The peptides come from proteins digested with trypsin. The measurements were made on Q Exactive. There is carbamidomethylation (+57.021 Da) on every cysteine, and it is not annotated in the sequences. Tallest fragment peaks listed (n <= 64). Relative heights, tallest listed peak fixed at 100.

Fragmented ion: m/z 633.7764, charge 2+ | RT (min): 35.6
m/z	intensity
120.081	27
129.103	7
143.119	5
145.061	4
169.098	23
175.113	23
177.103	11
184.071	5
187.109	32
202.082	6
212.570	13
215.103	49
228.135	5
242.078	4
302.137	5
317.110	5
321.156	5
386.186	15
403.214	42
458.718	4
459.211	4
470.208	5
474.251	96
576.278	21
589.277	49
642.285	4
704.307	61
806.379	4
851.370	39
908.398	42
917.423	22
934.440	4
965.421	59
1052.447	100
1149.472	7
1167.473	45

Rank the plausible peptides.
VDSGGFDDAPMR
Chance of being right: 99%

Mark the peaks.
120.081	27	Imm-F
129.103	7	n/a
143.119	5	n/a
145.061	4	SG internal
169.098	23	AP internal
175.113	23	n/a
177.103	11	n/a
184.071	5	SGG-H2O internal
187.109	32	a2
202.082	6	SGG internal
212.570	13	n/a
215.103	49	b2
228.135	5	n/a
242.078	4	n/a
302.137	5	b3
317.110	5	DSGG internal
321.156	5	n/a
386.186	15	y3-NH3
403.214	42	y3
458.718	4	n/a
459.211	4	n/a
470.208	5	n/a
474.251	96	y4
576.278	21	n/a
589.277	49	y5
642.285	4	n/a
704.307	61	y6
806.379	4	n/a
851.370	39	y7
908.398	42	y8
917.423	22	n/a
934.440	4	n/a
965.421	59	y9
1052.447	100	y10
1149.472	7	y11-H2O
1167.473	45	y11